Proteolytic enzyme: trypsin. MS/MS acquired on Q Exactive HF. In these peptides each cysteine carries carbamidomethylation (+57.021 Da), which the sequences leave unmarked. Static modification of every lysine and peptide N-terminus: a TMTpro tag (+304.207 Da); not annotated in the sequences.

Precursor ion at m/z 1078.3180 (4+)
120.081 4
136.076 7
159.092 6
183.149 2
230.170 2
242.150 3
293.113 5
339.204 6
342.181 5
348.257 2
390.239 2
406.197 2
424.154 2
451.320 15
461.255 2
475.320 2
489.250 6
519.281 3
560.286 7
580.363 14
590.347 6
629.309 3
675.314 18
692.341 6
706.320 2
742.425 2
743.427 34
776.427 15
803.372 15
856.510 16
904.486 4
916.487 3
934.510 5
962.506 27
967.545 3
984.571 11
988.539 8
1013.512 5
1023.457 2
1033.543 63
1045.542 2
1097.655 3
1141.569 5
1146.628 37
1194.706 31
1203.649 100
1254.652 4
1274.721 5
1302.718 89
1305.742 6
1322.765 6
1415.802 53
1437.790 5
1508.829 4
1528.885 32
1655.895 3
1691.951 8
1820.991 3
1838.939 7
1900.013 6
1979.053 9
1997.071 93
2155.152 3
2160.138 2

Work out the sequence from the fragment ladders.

With a charge of 4+, the precursor at m/z 1078.3180 amounts to 4309.243 Da as a neutral molecule.

y series, C-terminal residue first, counted from water plus a proton (19.018):
y1 451.320: +432.302 = K(+304.21)
y2 580.363: +129.043 = E
y3 743.427: +163.064 = Y
y4 856.510: +113.083 = L/I
y5 984.571: +128.061 = Q
y6 1097.655: +113.084 = L/I
y7 1194.706: +97.051 = P
y8 1322.765: +128.059 = Q
y9 1437.790: +115.025 = D
y10 1508.829: +71.039 = A
y11 1655.895: +147.066 = F
y13 1900.013: +244.118 = a mass that would fit F + P, or L/I + M
y14 1997.071: +97.058 = P
y15 2160.138: +163.067 = Y
Last y ion to MH+: 2150.11 = residues not identified by this step

From a start of one proton (1.007), the b ions read from the N-terminal end:
b2 475.320: +474.313 = a mass that would fit A + V, or G + L/I, after taking off the terminal +304.21
b3 590.347: +115.027 = D
b4 776.427: +186.080 = W
b5 962.506: +186.079 = W
b6 1033.543: +71.037 = A
b7 1146.628: +113.085 = L/I
b8 1203.649: +57.021 = G
b9 1302.718: +99.069 = V
b10 1415.802: +113.084 = L/I
b11 1528.885: +113.083 = L/I
b12 1691.951: +163.066 = Y
b13 1820.991: +129.040 = E

b 1820.991 plus y 2160.138 differs from the neutral mass plus two protons by 330.13 = residues not identified by this step

Result: [474.313 Da]DWWALGVLLYE[330.13 Da]YP[244.118 Da]FADQPLQLYEK, incomplete where a mass is shown. L = Leu or Ile.

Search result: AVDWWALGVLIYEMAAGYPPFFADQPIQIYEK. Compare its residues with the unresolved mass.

474.313 = [+304.2071]-AV (calculated 474.313)
330.13 = MAAG (calculated 330.136)
244.118 = PF (calculated 244.121)
The peptide's calculated mass is 4309.246 Da.

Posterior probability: 0.99
What each peak is: F immonium at 120.081; Y immonium at 136.076; W immonium at 159.092; int(IQ) at 242.150; int(YE) at 293.113; int(QPI) at 339.204; int(PPF) at 342.181; a1 at 348.257; int(LIY) at 390.239; int(IYE) at 406.197; int(YEM) at 424.154; y1 at 451.320; b2 at 475.320; int(PPFF) at 489.250; int(LIYE) at 519.281; int(PPFFA) at 560.286; y2 at 580.363; b3 at 590.347; int(PPFFAD) at 675.314; int(PFFADQ) at 706.320; y3 at 743.427; b4 at 776.427; y4 at 856.510; a5 at 934.510; b5 at 962.506; y5-NH3 at 967.545; y5 at 984.571; b6 at 1033.543; y6 at 1097.655; b7 at 1146.628; y7 at 1194.706; b8 at 1203.649; a9 at 1274.721; b9 at 1302.718; y8-NH3 at 1305.742; y8 at 1322.765; b10 at 1415.802; y9 at 1437.790; y10 at 1508.829; b11 at 1528.885; y11 at 1655.895; b12 at 1691.951; b13 at 1820.991; y13 at 1900.013; y14-H2O at 1979.053; y14 at 1997.071; y15 at 2160.138